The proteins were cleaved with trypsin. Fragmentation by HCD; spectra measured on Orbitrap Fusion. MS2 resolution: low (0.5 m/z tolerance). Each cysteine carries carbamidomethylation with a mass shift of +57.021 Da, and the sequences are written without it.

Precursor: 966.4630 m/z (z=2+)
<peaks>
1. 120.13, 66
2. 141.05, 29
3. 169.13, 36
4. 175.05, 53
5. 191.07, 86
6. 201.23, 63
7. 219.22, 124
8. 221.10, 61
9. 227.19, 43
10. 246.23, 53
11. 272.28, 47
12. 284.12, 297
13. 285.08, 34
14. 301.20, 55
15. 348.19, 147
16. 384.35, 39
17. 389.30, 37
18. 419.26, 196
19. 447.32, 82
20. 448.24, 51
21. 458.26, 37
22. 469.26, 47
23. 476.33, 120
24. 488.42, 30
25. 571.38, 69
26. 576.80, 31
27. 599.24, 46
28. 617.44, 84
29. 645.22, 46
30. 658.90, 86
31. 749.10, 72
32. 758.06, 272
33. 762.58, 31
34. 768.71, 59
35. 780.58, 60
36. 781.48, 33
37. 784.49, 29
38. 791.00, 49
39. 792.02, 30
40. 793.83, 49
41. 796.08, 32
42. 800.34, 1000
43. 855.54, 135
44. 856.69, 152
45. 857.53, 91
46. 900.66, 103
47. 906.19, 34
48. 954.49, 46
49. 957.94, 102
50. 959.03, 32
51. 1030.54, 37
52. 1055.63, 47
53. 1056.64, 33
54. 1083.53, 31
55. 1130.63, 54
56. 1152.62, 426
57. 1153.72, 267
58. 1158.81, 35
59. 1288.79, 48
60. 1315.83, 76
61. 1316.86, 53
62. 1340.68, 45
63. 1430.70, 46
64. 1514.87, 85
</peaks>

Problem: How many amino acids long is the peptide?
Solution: Residue count: 18.

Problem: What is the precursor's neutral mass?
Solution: Take the m/z, subtract 1.00728, multiply what remains by 2, and you get 1930.911 Da.

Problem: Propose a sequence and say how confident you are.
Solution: YGLPADYPTVSSNYSAAR
Conf.: 0.99

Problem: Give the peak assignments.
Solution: 800.34 = y15^2, 1152.62 = y11, 1153.72 = y11+i, 856.69 = y16^2, 855.54 = y8, 617.44 = b6, 1315.83 = y12, 221.10 = b2, 780.58 = b7, 768.71 = y7, 175.05 = y1, 246.23 = y2, 1316.86 = y12+i, 1055.63 = y10, 954.49 = y9, 1430.70 = y13, 781.48 = b7+i, 1056.64 = y10+i, 762.58 = b7-H2O

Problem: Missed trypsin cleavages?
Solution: None present.

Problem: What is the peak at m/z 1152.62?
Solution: The signal at m/z 1152.62 corresponds to y11, namely the last 11 residues (PTVSSNYSAAR), charge 1+.